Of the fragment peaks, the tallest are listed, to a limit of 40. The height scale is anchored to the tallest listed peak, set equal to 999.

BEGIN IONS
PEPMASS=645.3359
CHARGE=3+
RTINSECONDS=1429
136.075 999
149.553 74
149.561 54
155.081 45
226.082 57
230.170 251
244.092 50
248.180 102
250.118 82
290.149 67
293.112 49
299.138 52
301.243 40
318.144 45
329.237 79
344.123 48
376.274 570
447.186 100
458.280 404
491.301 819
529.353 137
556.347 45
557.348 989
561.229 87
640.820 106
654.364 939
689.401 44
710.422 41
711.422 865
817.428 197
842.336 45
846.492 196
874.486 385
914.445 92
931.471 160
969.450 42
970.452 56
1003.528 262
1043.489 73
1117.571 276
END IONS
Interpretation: [TMT6plex]-VEVPGYENYYDK[TMT6plex] 99%
Modifications: a TMT 6/10/11-plex tag on the N-terminus and a TMT 6/10/11-plex tag on K12 | Formula: C84[13C]8H134N16[15N]2O27 | Error: -0.8 ppm | Intensity explained: 90% | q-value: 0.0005 | Species: Chaetomium thermophilum | Residues whose order the peaks leave open: P4-G5
Peak annotations:
- y(1) +K[TMT6plex], 376.274
- y(2) +D, 491.301
- y(3) +Y, 654.364
- y(4) +Y, 817.428
- y(5) +N, 931.471
- b(1) +[TMT6plex]-V, 329.237
- b(2) +E, 458.280
- b(3) +V, 557.348
- b(5) +PG, 711.422
- b(6) +Y, 874.486
- b(7) +E, 1003.528
- b(8) +N, 1117.571
- y(5)-NH3, 914.445
- y(6)-NH3, 1043.489
- a(1), 301.243
- a(3), 529.353
- a(6), 846.492
- int. PG, 155.081
- int. EN-H2O, 226.082
- int. EN, 244.092
- int. YE, 293.112
- int. PGY, 318.144
- int. PGYE, 447.186
- int. PGYEN, 561.229
- immonium Y, 136.075
- intact tag, 230.170

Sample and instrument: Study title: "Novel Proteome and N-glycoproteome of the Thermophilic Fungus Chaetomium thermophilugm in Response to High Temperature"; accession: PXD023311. Origin (species): Thermochaetoides thermophila. The sample: strain: CGMCC 3.17990; material: mycelium; medium: CCM medium; time: 3 days growth; temperature: 30, 50 and 55 °C mixed in one TMT set; fraction: 12. The protein sample was treated with trypsin for digestion. Setup: Q Exactive Plus, HCD.